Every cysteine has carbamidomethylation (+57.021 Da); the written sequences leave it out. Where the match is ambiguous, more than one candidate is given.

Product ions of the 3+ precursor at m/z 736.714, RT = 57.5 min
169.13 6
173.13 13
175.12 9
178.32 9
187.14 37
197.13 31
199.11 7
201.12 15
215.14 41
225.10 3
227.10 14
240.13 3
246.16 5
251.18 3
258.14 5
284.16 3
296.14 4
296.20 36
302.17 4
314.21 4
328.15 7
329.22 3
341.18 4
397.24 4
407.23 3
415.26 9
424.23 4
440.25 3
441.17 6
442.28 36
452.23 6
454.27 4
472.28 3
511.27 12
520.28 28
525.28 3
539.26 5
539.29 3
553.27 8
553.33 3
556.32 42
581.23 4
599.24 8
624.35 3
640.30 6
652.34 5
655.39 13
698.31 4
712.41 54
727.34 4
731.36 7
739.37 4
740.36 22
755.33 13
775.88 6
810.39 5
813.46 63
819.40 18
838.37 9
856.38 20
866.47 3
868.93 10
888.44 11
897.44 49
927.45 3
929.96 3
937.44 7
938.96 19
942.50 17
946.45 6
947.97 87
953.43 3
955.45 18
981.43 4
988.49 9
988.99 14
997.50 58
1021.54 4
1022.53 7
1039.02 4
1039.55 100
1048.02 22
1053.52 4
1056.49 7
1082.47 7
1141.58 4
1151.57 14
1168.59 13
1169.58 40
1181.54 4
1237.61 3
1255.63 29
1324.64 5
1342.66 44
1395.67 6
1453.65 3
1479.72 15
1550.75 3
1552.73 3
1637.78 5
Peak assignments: y10+ at 1039.55 | y19++ at 947.97 | y8+ at 813.46 | y20++ at 997.50 | y7+ at 712.41 | y18++ at 897.44 | y13+ at 1342.66 | y5+ at 556.32 | b2+ at 215.14 | b12+ at 1169.58 | a2+ at 187.14 | y4+ at 442.28 | b3-H2O+ at 296.20 | b2-H2O+ at 197.13 | y12+ at 1255.63 | y10++ at 520.28 | y14++ at 740.36 | y21++ at 1048.02 | y19-H2O++ at 938.96 | y16++ at 819.40 | y9+ at 942.50 | y14+ at 1479.72 | int(TV) at 201.12 | int(EP) at 227.10 | y20-NH3++ at 988.99 | b12-H2O+ at 1151.57 | int(TV-CO) at 173.13 | y11+ at 1168.59 | y6+ at 655.39 | y10-H2O++ at 511.27 | y18-H2O++ at 888.44 | y17++ at 868.93 | y20-H2O++ at 988.49 | b4+ at 415.26 | y1+ at 175.12 | b11-H2O+ at 1022.53 | int(EP-CO) at 199.11 | int(PET) at 328.15 | y14-H2O++ at 731.36 | y15++ at 775.88 | int(HSSE) at 441.17 | b14+ at 1395.67 | y16-H2O++ at 810.39 | y16+ at 1637.78 | y13-H2O+ at 1324.64 | y2+ at 246.16 | int(VTG) at 258.14 | y21-H2O++ at 1039.02 | int(TVT) at 302.17 | y10-H2O+ at 1021.54 | b4-H2O+ at 397.24 | int(SAH) at 296.14 | a12+ at 1141.58 | b5-H2O+ at 454.27 | b3+ at 314.21 | b6-H2O+ at 553.33 | int(TVT-H2O) at 284.16 | y5-NH3+ at 539.29 | b5+ at 472.28 | y12-H2O+ at 1237.61 | int(VTG-H2O) at 240.13 | b9+ at 866.47 | y15+ at 1550.75 | y8++ at 407.23 | int(HS) at 225.10
Interpretation: LTVTGVSAHSSEPETGVNPVAR - very high, 99%
Measured neutral mass: 2207.120 Da
Order not shown by the fragments: P19-V20

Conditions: Conditions of this sample: organism: Homo sapiens; method: Orbitrap Fusion Lumos, trypsin digest, EThcD. The protease here was trypsin. The method of fragmentation was HCD.